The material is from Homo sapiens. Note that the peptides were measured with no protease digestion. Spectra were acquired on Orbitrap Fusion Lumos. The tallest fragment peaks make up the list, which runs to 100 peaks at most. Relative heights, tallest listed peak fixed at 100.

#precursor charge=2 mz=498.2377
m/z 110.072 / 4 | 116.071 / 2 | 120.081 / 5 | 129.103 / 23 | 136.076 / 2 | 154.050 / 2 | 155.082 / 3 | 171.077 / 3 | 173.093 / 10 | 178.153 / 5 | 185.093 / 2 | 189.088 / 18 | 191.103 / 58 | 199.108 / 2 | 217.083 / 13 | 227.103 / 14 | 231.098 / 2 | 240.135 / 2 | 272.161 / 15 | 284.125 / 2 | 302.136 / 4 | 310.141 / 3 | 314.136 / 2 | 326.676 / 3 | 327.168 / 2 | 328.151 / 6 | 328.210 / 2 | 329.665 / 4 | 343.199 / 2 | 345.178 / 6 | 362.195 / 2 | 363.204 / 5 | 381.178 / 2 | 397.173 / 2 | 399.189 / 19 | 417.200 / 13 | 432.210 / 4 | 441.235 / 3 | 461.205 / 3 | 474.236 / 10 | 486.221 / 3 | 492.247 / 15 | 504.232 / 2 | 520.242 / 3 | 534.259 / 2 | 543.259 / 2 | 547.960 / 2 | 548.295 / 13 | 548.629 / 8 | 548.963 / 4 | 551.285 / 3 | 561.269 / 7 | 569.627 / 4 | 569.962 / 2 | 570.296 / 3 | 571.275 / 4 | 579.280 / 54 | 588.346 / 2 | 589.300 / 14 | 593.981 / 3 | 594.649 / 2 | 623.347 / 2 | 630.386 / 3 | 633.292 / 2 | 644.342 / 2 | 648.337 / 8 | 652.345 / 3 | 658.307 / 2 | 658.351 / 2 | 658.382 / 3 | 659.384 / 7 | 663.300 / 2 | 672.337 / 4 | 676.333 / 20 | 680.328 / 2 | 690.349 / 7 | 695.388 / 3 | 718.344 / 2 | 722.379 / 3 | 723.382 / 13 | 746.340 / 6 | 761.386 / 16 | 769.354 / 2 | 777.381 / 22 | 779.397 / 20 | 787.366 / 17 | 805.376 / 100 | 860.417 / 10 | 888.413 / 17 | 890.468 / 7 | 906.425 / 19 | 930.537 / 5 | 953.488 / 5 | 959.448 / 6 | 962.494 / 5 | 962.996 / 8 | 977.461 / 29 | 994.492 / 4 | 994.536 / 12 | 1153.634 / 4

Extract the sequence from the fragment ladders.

The 2+ precursor ion, m/z 498.2377, has neutral mass 994.461 Da.

y ladder, starting at 19.018 for water plus a proton, read from the C-terminus:
y2 191.103: +172.085 = a gap that may be A + T (this step gives no order)
y4 417.200: +226.097 = a gap that may be E + P (this step gives no order)
y5 504.232: +87.032 = S
y7 779.397: +275.165 = a gap that may be F + K (this step gives no order)
Going from the last y ion to the whole peptide (MH+): 216.07 = a gap that may be D + T, or E + S (this step gives no order)

The b-ion series, read from the N-terminus, with a start of 1.007 (one proton):
b2 217.083: +216.076 = a gap that may be C + L/I, or D + T, or E + S (this step gives no order)
b3 345.178: +128.095 = K
b4 492.247: +147.069 = F
b5 579.280: +87.033 = S
b6 676.333: +97.053 = P
b7 805.376: +129.043 = E
b8 906.425: +101.049 = T
End of the b ladder to MH+ - H2O: 71.03 = A

Combined: <gap 216.076>KFSPETA. These steps give only the mass of each gap.

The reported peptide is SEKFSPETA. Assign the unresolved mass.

216.076: SE, 216.075 by calculation
Peptide mass: 994.461 Da (calculated).

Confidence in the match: 0.99
Peak assignments: 805.376 (b7), 191.103 (y2), 579.280 (b5), 777.381 (a7), 779.397 (y7), 676.333 (b6), 906.425 (b8), 399.189 (y4-H2O), 189.088 (a2), 787.366 (b7-H2O), 888.413 (b8-H2O), 761.386 (y7-H2O), 492.247 (b4), 227.103 (int. PE), 217.083 (b2), 417.200 (y4), 474.236 (b4-H2O), 173.093 (y2-H2O), 648.337 (a6), 561.269 (b5-H2O), 328.151 (b3-NH3), 345.178 (b3), 120.081 (immonium F), 363.204 (int. KFS), 329.665 (b6-H2O^2), 302.136 (y3-H2O), 486.221 (y5-H2O), 551.285 (a5), 461.205 (int. FSPE), 199.108 (int. PE-CO), 314.136 (int. SPE), 185.093 (int. SP), 504.232 (y5), 633.292 (y6-H2O), 231.098 (int. ET), 327.168 (b3-H2O)